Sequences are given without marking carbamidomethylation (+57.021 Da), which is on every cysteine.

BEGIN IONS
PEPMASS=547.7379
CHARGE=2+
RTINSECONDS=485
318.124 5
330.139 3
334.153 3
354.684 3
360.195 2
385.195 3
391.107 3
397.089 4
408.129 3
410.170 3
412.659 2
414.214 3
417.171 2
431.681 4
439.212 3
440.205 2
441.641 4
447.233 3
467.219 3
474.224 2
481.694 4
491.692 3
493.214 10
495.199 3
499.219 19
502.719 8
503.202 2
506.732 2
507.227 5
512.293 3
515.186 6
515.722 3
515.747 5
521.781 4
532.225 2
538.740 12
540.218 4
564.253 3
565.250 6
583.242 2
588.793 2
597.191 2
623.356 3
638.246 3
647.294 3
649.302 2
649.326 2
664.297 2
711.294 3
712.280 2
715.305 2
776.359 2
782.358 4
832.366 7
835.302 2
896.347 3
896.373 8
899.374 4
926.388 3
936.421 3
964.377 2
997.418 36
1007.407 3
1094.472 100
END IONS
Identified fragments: 493.21 is y4 | 564.25 is y5 | 711.29 is y6 | 896.37 is y8 | 997.42 is y9 | 499.22 is y9^2+ | 318.12 is y2-NH3 | 647.29 is y6-CH4SO | 538.74 is precursor-H2O^2+ | 1094.47 is precursor
Likeliest peptide: PTGQM(ox)AASCR (98%)
Modified residues: oxidation on M5; Molecular formula: C41H71N15O16S2; Intensity explained: 54%; Cleavages seen: 5 of 9; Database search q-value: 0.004; Protein: 17 kDa surface antigen (CCNA_00359, A0A0H3C5P3); Location: 223-232; Precursor neutral mass: 1093.461 Da

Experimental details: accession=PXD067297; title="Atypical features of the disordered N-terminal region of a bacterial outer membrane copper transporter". The sample material stems from Caulobacter vibrioides NA1000. Recorded for this sample: strain: NA1000; medium: PYE. Peptides were generated by digestion with trypsin. Data were collected on timsTOF Pro.